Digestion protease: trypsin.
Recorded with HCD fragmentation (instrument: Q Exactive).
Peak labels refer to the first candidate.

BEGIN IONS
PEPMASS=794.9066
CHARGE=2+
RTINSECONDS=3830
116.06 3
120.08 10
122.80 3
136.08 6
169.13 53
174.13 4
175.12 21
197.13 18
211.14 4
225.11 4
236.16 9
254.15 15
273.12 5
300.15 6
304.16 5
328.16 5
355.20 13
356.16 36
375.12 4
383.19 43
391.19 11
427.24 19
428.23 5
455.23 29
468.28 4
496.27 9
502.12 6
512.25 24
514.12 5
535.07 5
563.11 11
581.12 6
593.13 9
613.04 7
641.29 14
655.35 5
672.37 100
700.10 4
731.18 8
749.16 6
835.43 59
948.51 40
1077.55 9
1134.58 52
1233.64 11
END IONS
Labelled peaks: y1 175.12 | y2 304.16 | y3 391.19 | y6 672.37 | y7 835.43 | y8 948.51 | y9 1077.55 | y10 1134.58 | y11 1233.64 | b3 356.16 | b4 455.23 | b5 512.25 | b6 641.29 | y6-NH3 655.35 | a3 328.16 | int. PV-CO 169.13 | int. PV 197.13 | int. PL 211.14 | int. PVG 254.15 | int. GEL 300.15 | int. PVGE 383.19 | int. PVGEL 496.27 | F immonium 120.08 | Y immonium 136.08
Top hit: (-17.03)-QFPVGELYPLASER (high, 99%)
Chemical formula: C74H109N17O22; Calculated monoisotopic mass: 1587.7933 Da; Bonds covered: 9 of 13; Precursor neutral mass: 1587.799 Da